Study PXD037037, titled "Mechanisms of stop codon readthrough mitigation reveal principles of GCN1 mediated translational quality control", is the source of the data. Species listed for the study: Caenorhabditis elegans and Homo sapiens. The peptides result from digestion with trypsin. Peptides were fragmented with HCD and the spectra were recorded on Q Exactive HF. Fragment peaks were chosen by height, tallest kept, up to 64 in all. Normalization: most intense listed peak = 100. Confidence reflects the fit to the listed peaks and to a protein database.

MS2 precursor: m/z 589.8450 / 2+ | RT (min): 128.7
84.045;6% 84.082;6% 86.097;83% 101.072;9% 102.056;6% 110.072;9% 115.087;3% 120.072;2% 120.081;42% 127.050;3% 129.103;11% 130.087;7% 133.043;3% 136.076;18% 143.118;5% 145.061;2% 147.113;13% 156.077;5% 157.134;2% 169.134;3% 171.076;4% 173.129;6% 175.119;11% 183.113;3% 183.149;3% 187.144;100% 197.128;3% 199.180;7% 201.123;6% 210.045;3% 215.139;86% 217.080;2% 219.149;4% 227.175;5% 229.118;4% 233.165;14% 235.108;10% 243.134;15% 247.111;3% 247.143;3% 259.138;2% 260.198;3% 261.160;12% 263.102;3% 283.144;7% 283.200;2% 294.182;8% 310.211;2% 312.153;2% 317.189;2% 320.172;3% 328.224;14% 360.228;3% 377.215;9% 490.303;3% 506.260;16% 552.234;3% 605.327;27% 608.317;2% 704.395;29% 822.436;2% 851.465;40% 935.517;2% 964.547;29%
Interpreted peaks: {"175.119": "y1", "377.215": "y3", "506.260": "y4", "605.327": "y5", "704.395": "y6", "851.465": "y7", "964.547": "y8", "215.139": "b2", "328.224": "b3", "259.138": "y2-NH3", "197.128": "b2-H2O", "310.211": "b3-H2O", "187.144": "a2", "199.180": "int LL-CO", "201.123": "int VE-CO", "219.149": "int FV-CO", "227.175": "int LL", "229.118": "int VE", "233.165": "int LF-CO", "247.143": "int FV", "261.160": "int LF", "360.228": "int LFV", "84.045": "imm(E-H2O)", "86.097": "imm(L/I)", "102.056": "imm(E)", "120.081": "imm(F)"}
Rank 1: TLLFVVETTR, confident
Chemical formula: C54H91N13O16; Monoisotopic mass: 1177.6707 Da; Share of listed intensity explained: 74%; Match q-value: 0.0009; Precursor neutral mass: 1177.675 Da